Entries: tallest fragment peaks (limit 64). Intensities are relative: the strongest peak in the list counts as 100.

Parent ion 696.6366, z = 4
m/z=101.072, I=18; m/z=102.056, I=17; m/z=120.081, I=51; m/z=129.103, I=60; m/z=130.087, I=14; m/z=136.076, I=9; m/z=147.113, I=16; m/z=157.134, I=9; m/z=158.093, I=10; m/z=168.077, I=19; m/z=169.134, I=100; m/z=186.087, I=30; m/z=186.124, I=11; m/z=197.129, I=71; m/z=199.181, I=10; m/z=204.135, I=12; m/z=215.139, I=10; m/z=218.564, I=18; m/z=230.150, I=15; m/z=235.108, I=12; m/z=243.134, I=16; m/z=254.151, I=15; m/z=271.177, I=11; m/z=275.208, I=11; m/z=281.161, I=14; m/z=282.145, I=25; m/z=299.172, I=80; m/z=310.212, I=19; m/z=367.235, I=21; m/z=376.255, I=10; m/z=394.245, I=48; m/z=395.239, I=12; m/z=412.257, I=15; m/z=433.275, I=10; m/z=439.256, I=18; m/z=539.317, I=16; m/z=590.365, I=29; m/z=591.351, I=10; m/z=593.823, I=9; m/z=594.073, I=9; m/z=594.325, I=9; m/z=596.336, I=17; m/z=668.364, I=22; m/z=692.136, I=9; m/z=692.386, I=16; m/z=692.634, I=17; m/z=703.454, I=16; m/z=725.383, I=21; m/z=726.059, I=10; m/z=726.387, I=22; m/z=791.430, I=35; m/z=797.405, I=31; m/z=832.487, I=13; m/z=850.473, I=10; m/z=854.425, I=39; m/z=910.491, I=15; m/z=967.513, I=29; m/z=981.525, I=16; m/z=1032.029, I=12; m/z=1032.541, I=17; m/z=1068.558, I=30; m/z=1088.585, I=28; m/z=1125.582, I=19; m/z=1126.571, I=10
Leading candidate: QGLLPVLESFK(cam)VSFLSALEEYTKK
Est. probability: 0.65
Neutral mass: 2782.517 Da
Assigned peaks:
m/z=101.072, I=18 = a1; m/z=102.056, I=17 = Imm-E; m/z=120.081, I=51 = Imm-F; m/z=129.103, I=60 = y1-H2O; m/z=130.087, I=14 = y1-NH3; m/z=136.076, I=9 = Imm-Y; m/z=147.113, I=16 = y1; m/z=157.134, I=9 = unknown; m/z=158.093, I=10 = a2; m/z=168.077, I=19 = b2-H2O; m/z=169.134, I=100 = int PV-CO; m/z=186.087, I=30 = b2; m/z=186.124, I=11 = unknown; m/z=197.129, I=71 = int PV; m/z=199.181, I=10 = unknown; m/z=204.135, I=12 = unknown; m/z=215.139, I=10 = int LE-CO; m/z=218.564, I=18 = unknown; m/z=230.150, I=15 = int TK; m/z=235.108, I=12 = int SF; m/z=243.134, I=16 = int LE; m/z=254.151, I=15 = unknown; m/z=271.177, I=11 = a3; m/z=275.208, I=11 = y2; m/z=281.161, I=14 = b3-H2O; m/z=282.145, I=25 = b3-NH3; m/z=299.172, I=80 = b3; m/z=310.212, I=19 = int LPV; m/z=367.235, I=21 = unknown; m/z=376.255, I=10 = y3; m/z=394.245, I=48 = b4-H2O; m/z=395.239, I=12 = unknown; m/z=412.257, I=15 = b4; m/z=433.275, I=10 = unknown; m/z=439.256, I=18 = int PVLE; m/z=539.317, I=16 = y4; m/z=590.365, I=29 = b6-H2O; m/z=591.351, I=10 = b6-NH3; m/z=593.823, I=9 = unknown; m/z=594.073, I=9 = unknown; m/z=594.325, I=9 = unknown; m/z=596.336, I=17 = unknown; m/z=668.364, I=22 = y5; m/z=692.136, I=9 = precursor-H2O⁴⁺; m/z=692.386, I=16 = precursor-NH3⁴⁺; m/z=692.634, I=17 = precursor-NH3⁴⁺ isotope; m/z=703.454, I=16 = b7-H2O; m/z=725.383, I=21 = unknown; m/z=726.059, I=10 = y18³⁺; m/z=726.387, I=22 = y18³⁺ isotope; m/z=791.430, I=35 = y20³⁺; m/z=797.405, I=31 = y6; m/z=832.487, I=13 = b8-H2O; m/z=850.473, I=10 = y14²⁺; m/z=854.425, I=39 = unknown; m/z=910.491, I=15 = y7; m/z=967.513, I=29 = y16²⁺; m/z=981.525, I=16 = y8; m/z=1032.029, I=12 = y17²⁺; m/z=1032.541, I=17 = unknown; m/z=1068.558, I=30 = y9; m/z=1088.585, I=28 = y18²⁺; m/z=1125.582, I=19 = unknown; m/z=1126.571, I=10 = unknown

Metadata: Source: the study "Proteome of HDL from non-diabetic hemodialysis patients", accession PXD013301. The material is from Homo sapiens. The study characterises the protein composition of HDL particles isolated from plasma of non-diabetic hemodialysis patients and compares it with HDL from healthy potential kidney donors. Label-free quantification identifies HDL proteins that are more or less abundant in hemodialysis patients. Recorded for this sample: material: HDL from plasma; clinical group: hemodialysis, non-diabetic. enzyme=trypsin. Mass spectrometer used: Q Exactive.